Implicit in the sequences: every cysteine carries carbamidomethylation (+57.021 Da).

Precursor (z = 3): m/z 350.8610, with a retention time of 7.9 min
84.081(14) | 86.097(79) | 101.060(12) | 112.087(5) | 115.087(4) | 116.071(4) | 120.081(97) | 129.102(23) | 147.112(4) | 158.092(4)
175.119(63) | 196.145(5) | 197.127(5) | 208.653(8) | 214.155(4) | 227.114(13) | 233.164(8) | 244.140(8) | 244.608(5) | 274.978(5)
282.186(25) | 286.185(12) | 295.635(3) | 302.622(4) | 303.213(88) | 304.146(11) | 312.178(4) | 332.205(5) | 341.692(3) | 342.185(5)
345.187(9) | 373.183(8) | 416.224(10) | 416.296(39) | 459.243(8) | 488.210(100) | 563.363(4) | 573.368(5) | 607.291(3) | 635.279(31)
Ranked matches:
* SREDFIKR, 99%
Mods: none
Matched intensity: 82%
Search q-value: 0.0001
Taxon: Aspergillus brasiliensis
Neutral mass: 1049.561 Da
Order not fixed by the main ion series: S1-R2
Assigned peaks:
84.081 imm(K-NH3)
86.097 imm(L/I)
112.087 imm(R-NH3)
120.081 imm(F)
158.092 y1-NH3
175.119 y1
208.653 y3²⁺
227.114 b2-NH3
244.140 b2
244.608 b4²⁺
282.186 y4²⁺
286.185 y2-NH3
303.213 y2
345.187 precursor-NH3³⁺
373.183 b3
416.296 y3
488.210 b4
563.363 y4
635.279 b5

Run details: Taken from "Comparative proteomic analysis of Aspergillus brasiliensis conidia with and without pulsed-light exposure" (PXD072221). Biological source: Aspergillus brasiliensis CBS 101740. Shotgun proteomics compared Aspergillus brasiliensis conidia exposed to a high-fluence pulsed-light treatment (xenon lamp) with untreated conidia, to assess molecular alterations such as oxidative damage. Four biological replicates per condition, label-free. The sample: strain: CBS 101740; material: conidia; treatment: pulsed light; dose: 1.24 J/cm2. Proteolysis: trypsin. Measured on Q Exactive HF.